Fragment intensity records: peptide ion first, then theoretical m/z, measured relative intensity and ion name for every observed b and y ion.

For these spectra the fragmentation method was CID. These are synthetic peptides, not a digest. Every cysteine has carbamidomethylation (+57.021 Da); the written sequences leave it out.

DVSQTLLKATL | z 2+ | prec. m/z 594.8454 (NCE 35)
> mz 215.103 abund 36 "b2"
> mz 233.150 abund 111 "y2"
> mz 273.186 abund 5 "y5(2+)"
> mz 302.135 abund 22 "b3"
> mz 304.187 abund 63 "y3"
> mz 380.252 abund 6 "y7(2+)"
> mz 430.193 abund 49 "b4"
> mz 432.282 abund 215 "y4"
> mz 443.256 abund 59 "b8(2+)"
> mz 444.282 abund 12 "y8(2+)"
> mz 478.774 abund 200 "b9(2+)"
> mz 487.798 abund 56 "y9(2+)"
> mz 529.298 abund 1000 "b10(2+)"
> mz 531.241 abund 76 "b5"
> mz 537.332 abund 220 "y10(2+)"
> mz 545.366 abund 203 "y5"
> mz 644.325 abund 109 "b6"
> mz 658.450 abund 78 "y6"
> mz 757.409 abund 228 "b7"
> mz 759.497 abund 140 "y7"
> mz 885.504 abund 141 "b8"
> mz 887.556 abund 39 "y8"
> mz 956.541 abund 310 "b9"
> mz 974.588 abund 70 "y9"
> mz 1057.589 abund 160 "b10"

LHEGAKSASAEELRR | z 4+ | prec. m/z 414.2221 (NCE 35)
> mz 148.773 abund 1 "y3(3+)"
> mz 166.114 abund 31 "y2(2+)"
> mz 175.119 abund 39 "y1"
> mz 222.656 abund 349 "y3(2+)"
> mz 234.801 abund 8 "y5(3+)"
> mz 241.798 abund 2 "b7(3+)"
> mz 251.150 abund 231 "b2"
> mz 287.177 abund 108 "y4(2+)"
> mz 287.491 abund 108 "y7(3+)"
> mz 311.170 abund 5 "y8(3+)"
> mz 318.166 abund 3 "b10(3+)"
> mz 318.677 abund 32 "b6(2+)"
> mz 331.220 abund 6 "y2"
> mz 340.181 abund 33 "y9(3+)"
> mz 351.698 abund 27 "y5(2+)"
> mz 361.181 abund 1 "b11(3+)"
> mz 362.193 abund 38 "b7(2+)"
> mz 380.193 abund 73 "b3"
> mz 382.879 abund 30 "y10(3+)"
> mz 387.217 abund 63 "y6(2+)"
> mz 397.711 abund 26 "b8(2+)"
> mz 404.195 abund 8 "b12(3+)"
> mz 406.558 abund 16 "y11(3+)"
> mz 425.565 abund 200 "y12(3+)"
> mz 430.733 abund 358 "y7(2+)"
> mz 437.214 abund 18 "b4"
> mz 441.227 abund 7 "b9(2+)"
> mz 444.304 abund 11 "y3"
> mz 466.251 abund 299 "y8(2+)"
> mz 468.579 abund 627 "y13(3+)"
> mz 476.746 abund 10 "b10(2+)"
> mz 493.923 abund 34 "b14(3+)"
> mz 508.251 abund 242 "b5"
> mz 509.767 abund 531 "y9(2+)"
> mz 514.266 abund 1000 "y14(3+)"
> mz 541.267 abund 33 "b11(2+)"
> mz 573.815 abund 30 "y10(2+)"
> mz 605.789 abund 63 "b12(2+)"
> mz 609.333 abund 8 "y11(2+)"
> mz 636.346 abund 100 "b6"
> mz 637.844 abund 72 "y12(2+)"
> mz 662.331 abund 1 "b13(2+)"
> mz 702.365 abund 32 "y13(2+)"
> mz 702.389 abund 32 "y5"
> mz 723.378 abund 1 "b7"
> mz 773.426 abund 1 "y6"
> mz 794.416 abund 2 "b8"
> mz 881.448 abund 1 "b9"
> mz 952.485 abund 1 "b10"
> mz 1081.527 abund 1 "b11"

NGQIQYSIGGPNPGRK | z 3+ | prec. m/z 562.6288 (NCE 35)
> mz 172.072 abund 24 "b2"
> mz 229.148 abund 10 "y4(2+)"
> mz 286.169 abund 5 "y5(2+)"
> mz 300.130 abund 122 "b3"
> mz 303.214 abund 17 "y2"
> mz 360.235 abund 6 "y3"
> mz 363.206 abund 30 "y7(2+)"
> mz 391.717 abund 54 "y8(2+)"
> mz 413.214 abund 70 "b4"
> mz 448.259 abund 44 "y9(2+)"
> mz 457.288 abund 35 "y4"
> mz 491.775 abund 147 "y10(2+)"
> mz 541.273 abund 64 "b5"
> mz 571.331 abund 3 "y5"
> mz 573.307 abund 359 "y11(2+)"
> mz 637.336 abund 742 "y12(2+)"
> mz 668.384 abund 10 "y6"
> mz 693.878 abund 1000 "y13(2+)"
> mz 704.336 abund 33 "b6"
> mz 725.405 abund 11 "y7"
> mz 757.907 abund 117 "y14(2+)"
> mz 770.387 abund 21 "b15(2+)"
> mz 782.427 abund 47 "y8"
> mz 786.418 abund 126 "y15(2+)"
> mz 791.368 abund 504 "b7"
> mz 895.511 abund 4 "y9"
> mz 904.452 abund 2 "b8"
> mz 961.474 abund 5 "b9"
> mz 982.543 abund 2 "y10"
> mz 1018.495 abund 2 "b10"
> mz 1145.606 abund 2 "y11"
> mz 1229.591 abund 2 "b12"

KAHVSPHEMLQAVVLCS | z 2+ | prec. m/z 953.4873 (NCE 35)
> mz 337.198 abund 10 "b3"
> mz 379.165 abund 48 "y3"
> mz 436.267 abund 32 "b4"
> mz 478.233 abund 28 "y4"
> mz 509.250 abund 11 "b9(2+)"
> mz 523.299 abund 21 "b5"
> mz 577.301 abund 23 "y5"
> mz 620.352 abund 34 "b6"
> mz 643.815 abund 23 "y11(2+)"
> mz 648.339 abund 64 "y6"
> mz 665.340 abund 100 "b12(2+)"
> mz 692.342 abund 38 "y12(2+)"
> mz 714.874 abund 121 "b13(2+)"
> mz 757.410 abund 41 "b7"
> mz 764.409 abund 316 "b14(2+)"
> mz 776.397 abund 39 "y7"
> mz 785.392 abund 56 "y14(2+)"
> mz 820.951 abund 541 "b15(2+)"
> mz 853.921 abund 38 "y15(2+)"
> mz 886.453 abund 240 "b8"
> mz 889.440 abund 194 "y16(2+)"
> mz 889.481 abund 194 "y8"
> mz 900.966 abund 1000 "b16(2+)"
> mz 1017.493 abund 35 "b9"
> mz 1020.522 abund 21 "y9"
> mz 1130.578 abund 53 "b10"
> mz 1149.564 abund 42 "y10"
> mz 1258.636 abund 59 "b11"
> mz 1286.623 abund 18 "y11"
> mz 1329.673 abund 71 "b12"
> mz 1383.676 abund 20 "y12"
> mz 1428.742 abund 140 "b13"
> mz 1470.708 abund 30 "y13"
> mz 1527.810 abund 57 "b14"
> mz 1569.776 abund 4 "y14"
> mz 1640.894 abund 12 "b15"
> mz 1706.835 abund 4 "y15"
> mz 1777.872 abund 4 "y16"

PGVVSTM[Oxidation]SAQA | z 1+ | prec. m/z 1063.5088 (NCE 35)
> mz 353.218 abund 57 "b4"
> mz 376.183 abund 9 "y4"
> mz 440.250 abund 66 "b5"
> mz 523.218 abund 97 "y5"
> mz 541.298 abund 42 "b6"
> mz 624.266 abund 173 "y6"
> mz 688.333 abund 91 "b7"
> mz 711.298 abund 185 "y7"
> mz 775.365 abund 104 "b8"
> mz 810.366 abund 248 "y8"
> mz 846.403 abund 306 "b9"
> mz 909.435 abund 15 "y9"
> mz 966.456 abund 17 "y10"
> mz 974.461 abund 1000 "b10"

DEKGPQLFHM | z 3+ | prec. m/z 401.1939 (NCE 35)
> mz 150.058 abund 31 "y1"
> mz 187.090 abund 10 "b3(2+)"
> mz 245.077 abund 244 "b2"
> mz 264.127 abund 19 "b5(2+)"
> mz 274.138 abund 72 "y4(2+)"
> mz 287.117 abund 54 "y2"
> mz 328.156 abund 168 "b6(2+)"
> mz 338.168 abund 23 "y5(2+)"
> mz 373.172 abund 49 "b3"
> mz 384.698 abund 111 "b7(2+)"
> mz 386.694 abund 47 "y6(2+)"
> mz 415.205 abund 109 "y7(2+)"
> mz 430.193 abund 48 "b4"
> mz 434.186 abund 328 "y3"
> mz 458.232 abund 2 "b8(2+)"
> mz 479.252 abund 1000 "y8(2+)"
> mz 526.762 abund 116 "b9(2+)"
> mz 527.246 abund 116 "b5"
> mz 543.774 abund 47 "y9(2+)"
> mz 547.270 abund 595 "y4"
> mz 655.305 abund 97 "b6"
> mz 675.328 abund 23 "y5"
> mz 768.389 abund 2 "b7"
> mz 772.381 abund 4 "y6"
> mz 829.403 abund 8 "y7"
> mz 915.457 abund 2 "b8"

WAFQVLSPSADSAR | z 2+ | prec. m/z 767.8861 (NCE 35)
> mz 246.156 abund 4 "y2"
> mz 258.124 abund 44 "b2"
> mz 333.188 abund 24 "y3"
> mz 395.688 abund 4 "y8(2+)"
> mz 405.192 abund 55 "b3"
> mz 448.215 abund 28 "y4"
> mz 452.230 abund 1 "y9(2+)"
> mz 519.252 abund 19 "y5"
> mz 533.251 abund 85 "b4"
> mz 565.794 abund 9 "y11(2+)"
> mz 606.284 abund 25 "y6"
> mz 632.319 abund 403 "b5"
> mz 639.328 abund 168 "y12(2+)"
> mz 674.846 abund 18 "y13(2+)"
> mz 703.337 abund 918 "y7"
> mz 745.403 abund 450 "b6"
> mz 790.369 abund 988 "y8"
> mz 832.435 abund 207 "b7"
> mz 903.453 abund 1000 "y9"
> mz 929.488 abund 7 "b8"
> mz 1002.521 abund 320 "y10"
> mz 1016.520 abund 12 "b9"
> mz 1087.557 abund 22 "b10"
> mz 1130.580 abund 137 "y11"
> mz 1202.584 abund 32 "b11"
> mz 1277.648 abund 56 "y12"
> mz 1289.616 abund 9 "b12"
> mz 1348.686 abund 10 "y13"
> mz 1360.653 abund 10 "b13"

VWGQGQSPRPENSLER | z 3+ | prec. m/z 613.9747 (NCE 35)
> mz 175.119 abund 1 "y1"
> mz 209.126 abund 1 "y3(2+)"
> mz 286.155 abund 67 "b2"
> mz 304.162 abund 1 "y2"
> mz 343.176 abund 6 "b3"
> mz 374.185 abund 1 "y6(2+)"
> mz 417.246 abund 1 "y3"
> mz 422.712 abund 2 "y7(2+)"
> mz 471.235 abund 9 "b4"
> mz 500.762 abund 4 "y8(2+)"
> mz 504.278 abund 2 "y4"
> mz 528.257 abund 5 "b5"
> mz 547.281 abund 4 "b10(2+)"
> mz 549.289 abund 25 "y9(2+)"
> mz 592.805 abund 48 "y10(2+)"
> mz 618.321 abund 1 "y5"
> mz 656.834 abund 14 "y11(2+)"
> mz 685.345 abund 106 "y12(2+)"
> mz 712.339 abund 2 "b13(2+)"
> mz 743.347 abund 4 "b7"
> mz 749.374 abund 36 "y13(2+)"
> mz 777.885 abund 1000 "y14(2+)"
> mz 833.403 abund 2 "b15(2+)"
> mz 840.400 abund 1 "b8"
> mz 844.416 abund 5 "y7"
> mz 870.924 abund 55 "y15(2+)"
> mz 996.501 abund 1 "b9"
> mz 1000.517 abund 1 "y8"
> mz 1097.570 abund 1 "y9"
> mz 1222.596 abund 1 "b11"

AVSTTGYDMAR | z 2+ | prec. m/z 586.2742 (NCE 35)
> mz 171.113 abund 59 "b2"
> mz 175.119 abund 15 "y1"
> mz 246.156 abund 56 "y2"
> mz 258.145 abund 67 "b3"
> mz 328.147 abund 2 "y5(2+)"
> mz 359.193 abund 33 "b4"
> mz 377.197 abund 71 "y3"
> mz 407.182 abund 49 "y7(2+)"
> mz 457.705 abund 30 "y8(2+)"
> mz 460.240 abund 203 "b5"
> mz 492.223 abund 319 "y4"
> mz 501.221 abund 608 "y9(2+)"
> mz 517.262 abund 86 "b6"
> mz 550.756 abund 29 "y10(2+)"
> mz 655.287 abund 273 "y5"
> mz 680.325 abund 67 "b7"
> mz 712.308 abund 991 "y6"
> mz 795.352 abund 60 "b8"
> mz 813.356 abund 439 "y7"
> mz 914.404 abund 228 "y8"
> mz 926.392 abund 43 "b9"
> mz 997.430 abund 60 "b10"
> mz 1001.436 abund 1000 "y9"

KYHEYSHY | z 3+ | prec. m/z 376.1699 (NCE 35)
> mz 182.081 abund 437 "y1"
> mz 215.116 abund 131 "b3(2+)"
> mz 279.637 abund 240 "b4(2+)"
> mz 285.121 abund 34 "y4(2+)"
> mz 292.166 abund 71 "b2"
> mz 319.140 abund 131 "y2"
> mz 361.169 abund 280 "b5(2+)"
> mz 404.685 abund 64 "b6(2+)"
> mz 406.172 abund 258 "y3"
> mz 418.172 abund 232 "y6(2+)"
> mz 429.224 abund 305 "b3"
> mz 473.214 abund 995 "b7(2+)"
> mz 499.704 abund 1000 "y7(2+)"
> mz 569.235 abund 193 "y4"
> mz 698.278 abund 52 "y5"
> mz 808.362 abund 10 "b6"
> mz 835.337 abund 14 "y6"

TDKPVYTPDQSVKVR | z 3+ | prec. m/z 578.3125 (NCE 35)
> mz 173.092 abund 1 "b3(2+)"
> mz 175.119 abund 8 "y1"
> mz 217.082 abund 6 "b2"
> mz 251.179 abund 2 "y4(2+)"
> mz 271.153 abund 1 "b5(2+)"
> mz 274.187 abund 17 "y2"
> mz 294.695 abund 8 "y5(2+)"
> mz 345.177 abund 35 "b3"
> mz 358.724 abund 87 "y6(2+)"
> mz 402.282 abund 44 "y3"
> mz 403.208 abund 17 "b7(2+)"
> mz 416.238 abund 12 "y7(2+)"
> mz 442.230 abund 14 "b4"
> mz 451.735 abund 1 "b8(2+)"
> mz 464.764 abund 208 "y8(2+)"
> mz 501.351 abund 32 "y4"
> mz 509.248 abund 10 "b9(2+)"
> mz 515.288 abund 104 "y9(2+)"
> mz 541.298 abund 24 "b5"
> mz 573.277 abund 3 "b10(2+)"
> mz 588.383 abund 71 "y5"
> mz 596.820 abund 76 "y10(2+)"
> mz 616.793 abund 5 "b11(2+)"
> mz 646.354 abund 82 "y11(2+)"
> mz 666.328 abund 2 "b12(2+)"
> mz 694.880 abund 1000 "y12(2+)"
> mz 704.361 abund 43 "b6"
> mz 716.441 abund 51 "y6"
> mz 730.375 abund 3 "b13(2+)"
> mz 758.928 abund 36 "y13(2+)"
> mz 779.909 abund 17 "b14(2+)"
> mz 805.409 abund 82 "b7"
> mz 816.441 abund 6 "y14(2+)"
> mz 831.468 abund 21 "y7"
> mz 928.521 abund 142 "y8"
> mz 1017.489 abund 40 "b9"
> mz 1029.569 abund 31 "y9"
> mz 1145.547 abund 3 "b10"
> mz 1192.632 abund 22 "y10"
> mz 1232.579 abund 4 "b11"
> mz 1331.648 abund 3 "b12"

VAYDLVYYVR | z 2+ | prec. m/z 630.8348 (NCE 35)
> mz 274.187 abund 99 "y2"
> mz 334.176 abund 36 "b3"
> mz 350.195 abund 27 "y5(2+)"
> mz 406.737 abund 3 "y6(2+)"
> mz 437.251 abund 396 "y3"
> mz 449.203 abund 115 "b4"
> mz 464.250 abund 9 "y7(2+)"
> mz 545.782 abund 288 "y8(2+)"
> mz 562.287 abund 388 "b5"
> mz 581.301 abund 13 "y9(2+)"
> mz 600.314 abund 1000 "y4"
> mz 661.356 abund 409 "b6"
> mz 699.382 abund 671 "y5"
> mz 812.466 abund 232 "y6"
> mz 824.419 abund 222 "b7"
> mz 927.493 abund 257 "y7"
> mz 987.482 abund 104 "b8"
> mz 1086.551 abund 100 "b9"
> mz 1090.557 abund 487 "y8"
> mz 1161.594 abund 53 "y9"

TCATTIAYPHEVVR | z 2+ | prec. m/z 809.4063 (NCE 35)
> mz 262.086 abund 17 "b2"
> mz 274.187 abund 6 "y2"
> mz 333.123 abund 18 "b3"
> mz 373.256 abund 48 "y3"
> mz 434.170 abund 23 "b4"
> mz 450.240 abund 5 "y7(2+)"
> mz 485.759 abund 4 "y8(2+)"
> mz 502.298 abund 114 "y4"
> mz 535.218 abund 12 "b5"
> mz 542.301 abund 10 "y9(2+)"
> mz 592.825 abund 17 "y10(2+)"
> mz 623.282 abund 4 "b11(2+)"
> mz 639.357 abund 41 "y5"
> mz 643.349 abund 58 "y11(2+)"
> mz 648.302 abund 59 "b6"
> mz 678.867 abund 81 "y12(2+)"
> mz 719.339 abund 61 "b7"
> mz 722.350 abund 3 "b13(2+)"
> mz 736.410 abund 1000 "y6"
> mz 758.882 abund 21 "y13(2+)"
> mz 882.403 abund 77 "b8"
> mz 899.473 abund 615 "y7"
> mz 970.510 abund 756 "y8"
> mz 1083.595 abund 209 "y9"
> mz 1116.514 abund 38 "b10"
> mz 1184.642 abund 152 "y10"
> mz 1245.557 abund 46 "b11"
> mz 1285.690 abund 67 "y11"
> mz 1344.625 abund 20 "b12"
> mz 1356.727 abund 73 "y12"
> mz 1443.694 abund 48 "b13"